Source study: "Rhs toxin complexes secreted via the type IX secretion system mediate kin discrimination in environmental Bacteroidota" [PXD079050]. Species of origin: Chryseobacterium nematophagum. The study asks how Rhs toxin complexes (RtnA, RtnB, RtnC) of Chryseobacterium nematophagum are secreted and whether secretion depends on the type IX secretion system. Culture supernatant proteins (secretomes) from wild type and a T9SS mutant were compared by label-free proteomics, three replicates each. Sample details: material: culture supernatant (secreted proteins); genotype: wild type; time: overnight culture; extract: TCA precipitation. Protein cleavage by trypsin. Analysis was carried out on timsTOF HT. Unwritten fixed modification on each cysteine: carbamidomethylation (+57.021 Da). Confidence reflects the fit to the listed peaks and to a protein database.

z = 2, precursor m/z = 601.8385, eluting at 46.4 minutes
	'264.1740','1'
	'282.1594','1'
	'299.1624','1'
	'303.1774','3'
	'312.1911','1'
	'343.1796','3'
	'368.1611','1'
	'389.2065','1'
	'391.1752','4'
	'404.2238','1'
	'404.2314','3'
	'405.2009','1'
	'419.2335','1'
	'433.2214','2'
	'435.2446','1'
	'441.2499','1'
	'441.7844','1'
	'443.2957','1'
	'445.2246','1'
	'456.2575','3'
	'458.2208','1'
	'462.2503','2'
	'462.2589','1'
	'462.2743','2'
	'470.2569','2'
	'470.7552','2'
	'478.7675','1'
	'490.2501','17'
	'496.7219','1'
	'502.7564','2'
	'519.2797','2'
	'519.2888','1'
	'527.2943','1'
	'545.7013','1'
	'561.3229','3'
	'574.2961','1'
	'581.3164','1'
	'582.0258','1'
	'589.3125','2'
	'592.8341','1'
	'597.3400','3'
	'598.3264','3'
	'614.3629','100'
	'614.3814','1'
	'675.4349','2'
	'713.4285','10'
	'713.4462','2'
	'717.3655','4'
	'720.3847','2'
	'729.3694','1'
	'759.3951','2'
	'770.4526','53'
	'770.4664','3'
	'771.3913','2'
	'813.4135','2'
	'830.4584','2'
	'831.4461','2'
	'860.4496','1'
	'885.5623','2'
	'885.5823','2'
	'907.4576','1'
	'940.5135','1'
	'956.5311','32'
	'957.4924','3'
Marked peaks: 303.1774 y2, 404.2238 y3, 614.3629 y5, 713.4285 y6, 770.4526 y7, 956.5311 y8, 478.7675 y8++, 433.2214 b3, 490.2501 b4, 589.3125 b5, 597.3400 y5-NH3, 470.2569 y8-NH3++, 462.2503 a4, 592.8341 parent-H2O++, 312.1911 PIT internal, 391.1752 FWG internal
Top candidate: VFWGVPITQR (prob. 0.99)
Modifications: none; Formula: C58H87N15O13; Precursor mass error: +1.4 ppm; Matched intensity: 74%; Backbone bonds with an ion: 6 of 9; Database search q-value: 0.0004; Cleavage: one end was not made by the enzyme